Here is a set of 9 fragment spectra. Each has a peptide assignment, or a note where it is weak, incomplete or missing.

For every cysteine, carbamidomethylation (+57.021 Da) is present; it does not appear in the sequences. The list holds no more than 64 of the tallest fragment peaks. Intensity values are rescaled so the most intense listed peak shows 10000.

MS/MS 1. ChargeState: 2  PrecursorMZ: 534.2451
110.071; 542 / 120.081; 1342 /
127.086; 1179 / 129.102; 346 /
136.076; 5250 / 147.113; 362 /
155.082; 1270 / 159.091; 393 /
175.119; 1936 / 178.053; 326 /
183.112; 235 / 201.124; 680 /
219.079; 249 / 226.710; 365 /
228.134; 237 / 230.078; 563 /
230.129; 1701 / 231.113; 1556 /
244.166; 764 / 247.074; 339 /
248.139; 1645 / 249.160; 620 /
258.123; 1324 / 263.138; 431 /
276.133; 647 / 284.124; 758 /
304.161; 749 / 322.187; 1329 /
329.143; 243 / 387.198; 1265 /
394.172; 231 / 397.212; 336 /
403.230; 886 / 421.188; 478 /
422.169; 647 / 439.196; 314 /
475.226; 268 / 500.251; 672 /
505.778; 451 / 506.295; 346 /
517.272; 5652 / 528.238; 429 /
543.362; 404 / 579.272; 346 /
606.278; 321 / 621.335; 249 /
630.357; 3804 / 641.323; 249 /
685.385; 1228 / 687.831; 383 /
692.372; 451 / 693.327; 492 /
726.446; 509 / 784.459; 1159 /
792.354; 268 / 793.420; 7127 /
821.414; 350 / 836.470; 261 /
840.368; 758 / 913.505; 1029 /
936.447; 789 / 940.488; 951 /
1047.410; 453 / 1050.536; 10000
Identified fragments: imm F at 120.081 | y1+ at 175.119 | a2+ at 219.079 | b2+ at 247.074 | y5+ at 621.335 | y6+ at 692.372 | y7+ at 821.414 | y8+ at 936.447
Matches:
* MDEADAFLR (0.75)

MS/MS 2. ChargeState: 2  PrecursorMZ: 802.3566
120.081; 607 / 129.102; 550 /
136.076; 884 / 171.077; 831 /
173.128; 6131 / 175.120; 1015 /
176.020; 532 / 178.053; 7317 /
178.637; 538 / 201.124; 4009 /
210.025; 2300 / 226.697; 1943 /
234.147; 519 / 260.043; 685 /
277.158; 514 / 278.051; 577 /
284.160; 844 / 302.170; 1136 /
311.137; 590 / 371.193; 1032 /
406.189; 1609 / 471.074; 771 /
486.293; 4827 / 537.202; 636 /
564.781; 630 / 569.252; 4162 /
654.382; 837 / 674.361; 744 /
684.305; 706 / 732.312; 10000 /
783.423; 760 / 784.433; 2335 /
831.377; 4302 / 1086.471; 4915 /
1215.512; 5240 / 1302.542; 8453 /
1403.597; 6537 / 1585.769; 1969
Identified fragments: imm Y at 136.076 | a2+ at 173.128 | y1+ at 175.120 | b2+ at 201.124 | b3-H2O+ at 284.160 | b3+ at 302.170 | b4-H2O+ at 371.193 | y3+ at 406.189 | y4+ at 569.252 | y5+ at 732.312 | y6+ at 831.377 | y9+ at 1086.471 | y10+ at 1215.512 | y11+ at 1302.542 | y12+ at 1403.597
Matches:
* SLTSED(-h2o)SAVYYCAR (0.60)
* SLTSEDS(-h2o)AVYYCAR (0.25)
Same sequence; the site is what is uncertain.

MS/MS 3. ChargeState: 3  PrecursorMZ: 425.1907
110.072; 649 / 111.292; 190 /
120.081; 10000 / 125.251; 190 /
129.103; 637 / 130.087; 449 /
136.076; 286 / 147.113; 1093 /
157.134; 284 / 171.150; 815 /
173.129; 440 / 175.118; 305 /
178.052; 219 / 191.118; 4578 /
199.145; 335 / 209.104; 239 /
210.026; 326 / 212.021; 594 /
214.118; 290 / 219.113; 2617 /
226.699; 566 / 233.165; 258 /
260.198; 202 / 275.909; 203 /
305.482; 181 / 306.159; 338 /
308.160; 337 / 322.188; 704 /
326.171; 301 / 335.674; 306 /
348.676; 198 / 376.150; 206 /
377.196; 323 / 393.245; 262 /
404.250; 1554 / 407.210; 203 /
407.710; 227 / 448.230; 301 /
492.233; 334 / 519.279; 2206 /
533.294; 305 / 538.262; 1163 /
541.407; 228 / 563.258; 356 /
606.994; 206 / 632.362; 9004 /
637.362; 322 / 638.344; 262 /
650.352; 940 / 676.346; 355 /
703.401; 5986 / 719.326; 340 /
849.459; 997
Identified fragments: imm H at 110.072 | y1+ at 175.118 | y2+ at 306.159 | y3+ at 377.196 | y7++ at 407.210 | y4+ at 448.230 | y5+ at 563.258 | y6+ at 676.346
Matches:
* NCWHLDAAMR (0.90)
Mods: only the fixed ones; Elemental formula: C53H80N18O15S2; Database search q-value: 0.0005

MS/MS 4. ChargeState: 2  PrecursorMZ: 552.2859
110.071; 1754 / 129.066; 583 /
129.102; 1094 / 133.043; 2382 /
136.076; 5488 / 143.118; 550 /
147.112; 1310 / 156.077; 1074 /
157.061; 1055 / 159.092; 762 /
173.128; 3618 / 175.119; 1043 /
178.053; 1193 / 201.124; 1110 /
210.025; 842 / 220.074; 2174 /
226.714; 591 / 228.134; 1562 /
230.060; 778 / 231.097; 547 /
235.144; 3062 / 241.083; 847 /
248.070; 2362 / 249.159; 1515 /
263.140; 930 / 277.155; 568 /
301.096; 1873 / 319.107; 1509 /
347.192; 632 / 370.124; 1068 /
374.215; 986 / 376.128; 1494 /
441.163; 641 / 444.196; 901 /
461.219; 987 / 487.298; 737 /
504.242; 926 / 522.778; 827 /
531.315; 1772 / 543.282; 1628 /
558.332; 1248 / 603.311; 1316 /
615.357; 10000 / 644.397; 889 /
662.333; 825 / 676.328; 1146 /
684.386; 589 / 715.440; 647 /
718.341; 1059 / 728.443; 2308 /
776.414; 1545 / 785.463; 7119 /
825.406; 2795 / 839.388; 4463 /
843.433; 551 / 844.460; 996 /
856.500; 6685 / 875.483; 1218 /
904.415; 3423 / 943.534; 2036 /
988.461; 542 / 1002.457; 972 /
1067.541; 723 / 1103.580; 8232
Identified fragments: a1+ at 133.043 | y1+ at 175.119 | a2+ at 220.074 | GLG internal at 228.134 | b2-H2O+ at 230.060 | b2+ at 248.070 | b3-H2O+ at 301.096 | b3+ at 319.107 | y3+ at 374.215 | b4+ at 376.128 | y4+ at 487.298 | p-H2O++ at 543.282 | y5+ at 558.332 | y6+ at 615.357 | y7+ at 728.443 | y8+ at 785.463 | y9+ at 856.500 | y10+ at 943.534
Matches:
* CSAGLGALAQR (0.99)
Mods: only the fixed ones; Elemental formula: C44H78N16O15S; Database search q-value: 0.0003

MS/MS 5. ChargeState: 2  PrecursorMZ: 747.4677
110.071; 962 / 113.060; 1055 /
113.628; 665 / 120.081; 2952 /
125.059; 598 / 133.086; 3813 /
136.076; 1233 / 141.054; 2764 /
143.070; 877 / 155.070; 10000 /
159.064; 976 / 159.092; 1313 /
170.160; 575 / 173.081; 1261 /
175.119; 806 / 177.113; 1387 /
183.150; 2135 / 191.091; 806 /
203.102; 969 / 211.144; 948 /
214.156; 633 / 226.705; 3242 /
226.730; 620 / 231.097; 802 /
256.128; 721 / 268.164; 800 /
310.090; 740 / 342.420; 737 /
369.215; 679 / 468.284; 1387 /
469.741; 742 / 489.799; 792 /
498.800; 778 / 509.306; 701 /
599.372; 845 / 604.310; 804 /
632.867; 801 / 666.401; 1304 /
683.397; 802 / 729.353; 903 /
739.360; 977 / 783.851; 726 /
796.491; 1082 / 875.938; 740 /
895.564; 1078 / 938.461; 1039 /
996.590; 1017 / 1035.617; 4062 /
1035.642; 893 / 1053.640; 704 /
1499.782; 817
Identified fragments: a2+ at 214.156 | y6+ at 599.372 | b7+ at 683.397 | b8+ at 796.491 | b9+ at 895.564 | b10+ at 996.590 | b11-H2O+ at 1035.617 | b11+ at 1053.640
Matches:
* QLASGLLLVTGPLVL (0.60)

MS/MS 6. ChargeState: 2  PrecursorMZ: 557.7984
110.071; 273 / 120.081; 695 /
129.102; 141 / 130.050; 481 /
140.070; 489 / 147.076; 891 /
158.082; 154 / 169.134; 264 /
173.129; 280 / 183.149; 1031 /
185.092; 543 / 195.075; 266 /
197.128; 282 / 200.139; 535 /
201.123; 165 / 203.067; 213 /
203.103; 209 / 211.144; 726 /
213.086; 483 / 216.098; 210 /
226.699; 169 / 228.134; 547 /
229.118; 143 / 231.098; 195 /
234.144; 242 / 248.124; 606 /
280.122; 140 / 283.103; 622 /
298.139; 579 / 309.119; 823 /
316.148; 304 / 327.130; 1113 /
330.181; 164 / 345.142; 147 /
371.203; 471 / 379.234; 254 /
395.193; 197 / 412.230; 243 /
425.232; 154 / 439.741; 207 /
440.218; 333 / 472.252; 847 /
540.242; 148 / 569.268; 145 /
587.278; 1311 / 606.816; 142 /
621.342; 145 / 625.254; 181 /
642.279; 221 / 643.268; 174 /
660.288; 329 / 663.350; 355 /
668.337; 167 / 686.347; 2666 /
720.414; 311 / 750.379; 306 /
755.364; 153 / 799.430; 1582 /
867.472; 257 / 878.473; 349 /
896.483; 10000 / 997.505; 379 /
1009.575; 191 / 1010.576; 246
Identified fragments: imm F at 120.081 | y1-NH3+ at 130.050 | y1+ at 147.076 | a2+ at 169.134 | b2+ at 197.128 | y2-NH3+ at 231.098 | y2+ at 248.124 | y3+ at 395.193 | y6+ at 750.379 | b8+ at 867.472 | y9-H2O+ at 997.505
Matches:
* VPPAINQFTQ (0.80)

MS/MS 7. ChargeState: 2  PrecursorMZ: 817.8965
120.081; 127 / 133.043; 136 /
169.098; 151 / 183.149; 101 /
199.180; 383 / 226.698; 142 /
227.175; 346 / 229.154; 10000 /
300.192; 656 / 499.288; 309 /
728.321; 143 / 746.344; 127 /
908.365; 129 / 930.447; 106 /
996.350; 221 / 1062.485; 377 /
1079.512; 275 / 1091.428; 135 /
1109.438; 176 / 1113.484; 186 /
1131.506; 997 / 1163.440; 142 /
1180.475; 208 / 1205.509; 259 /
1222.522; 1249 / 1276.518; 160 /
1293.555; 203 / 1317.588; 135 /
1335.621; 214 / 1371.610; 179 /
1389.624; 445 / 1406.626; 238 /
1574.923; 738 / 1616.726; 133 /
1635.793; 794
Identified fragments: imm C(cam) at 133.043 | AP internal at 169.098 | a2+ at 199.180 | b2+ at 227.175 | y2+ at 229.154 | y3+ at 300.192 | b5+ at 499.288 | b7+ at 746.344 | b9-H2O+ at 930.447 | b10+ at 1062.485 | b11-NH3+ at 1205.509 | b11+ at 1222.522 | b12-H2O+ at 1317.588 | b12+ at 1335.621 | b13-NH3+ at 1389.624 | b13+ at 1406.626
Matches:
* IISNASCTTNCLAPL (0.99)
Mods: only the fixed ones; Elemental formula: C67H115N19O24S2; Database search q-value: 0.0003

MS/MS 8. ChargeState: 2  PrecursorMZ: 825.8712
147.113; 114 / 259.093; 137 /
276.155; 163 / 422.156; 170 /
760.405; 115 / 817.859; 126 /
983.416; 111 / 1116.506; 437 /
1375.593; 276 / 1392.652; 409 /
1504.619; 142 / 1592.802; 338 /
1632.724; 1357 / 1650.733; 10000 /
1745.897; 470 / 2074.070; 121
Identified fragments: y1+ at 147.113 | b2+ at 259.093 | y2+ at 276.155 | b3+ at 422.156 | y10+ at 1116.506 | b12+ at 1375.593 | y12+ at 1392.652 | b13+ at 1504.619 | p+ at 1650.733
Matches:
* EEYITSALESTEEK plus a sodium ion in place of a proton (+21.982 Da), site not determined (0.40)

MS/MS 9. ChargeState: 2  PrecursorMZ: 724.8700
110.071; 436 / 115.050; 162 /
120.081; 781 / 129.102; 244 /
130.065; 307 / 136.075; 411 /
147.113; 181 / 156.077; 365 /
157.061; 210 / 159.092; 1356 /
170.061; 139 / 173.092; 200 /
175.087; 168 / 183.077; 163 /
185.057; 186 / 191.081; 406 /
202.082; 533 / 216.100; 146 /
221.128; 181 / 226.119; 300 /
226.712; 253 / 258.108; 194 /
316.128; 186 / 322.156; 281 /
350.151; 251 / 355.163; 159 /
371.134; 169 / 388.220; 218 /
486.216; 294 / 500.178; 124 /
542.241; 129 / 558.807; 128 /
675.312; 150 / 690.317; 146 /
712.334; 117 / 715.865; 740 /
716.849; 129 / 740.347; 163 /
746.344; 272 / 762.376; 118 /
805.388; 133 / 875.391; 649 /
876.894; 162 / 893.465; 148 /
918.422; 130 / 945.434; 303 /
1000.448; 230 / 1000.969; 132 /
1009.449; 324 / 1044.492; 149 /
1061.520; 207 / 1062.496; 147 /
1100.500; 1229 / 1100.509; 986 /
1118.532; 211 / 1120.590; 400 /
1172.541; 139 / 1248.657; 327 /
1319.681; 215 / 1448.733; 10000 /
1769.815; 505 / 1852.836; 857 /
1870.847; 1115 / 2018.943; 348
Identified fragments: y1-H2O+ at 129.102 | y1+ at 147.113 | a2+ at 173.092 | b2-H2O+ at 183.077 | b3+ at 258.108 | y4+ at 388.220 | p-H2O++ at 715.865 | y9+ at 893.465 | b12+ at 1061.520 | b13+ at 1118.532 | y12+ at 1120.590 | y14+ at 1248.657 | y15+ at 1319.681 | p+ at 1448.733
Matches:
* EAGAGGLAIAVEGPSK with a sodium ion in place of a proton (+21.982 Da) (unlocalised) (0.40)

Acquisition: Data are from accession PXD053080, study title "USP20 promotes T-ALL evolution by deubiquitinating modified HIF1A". Derived from Homo sapiens. The study asks which substrates the deubiquitinase USP20 binds in T-cell acute lymphoblastic leukemia, with HIF1A as the candidate. Proteins were digested with trypsin. The instrument in this experiment was Orbitrap Exploris 480. These are deconvoluted peaks, so an ion of higher charge, the precursor included, can appear at its 1+ m/z.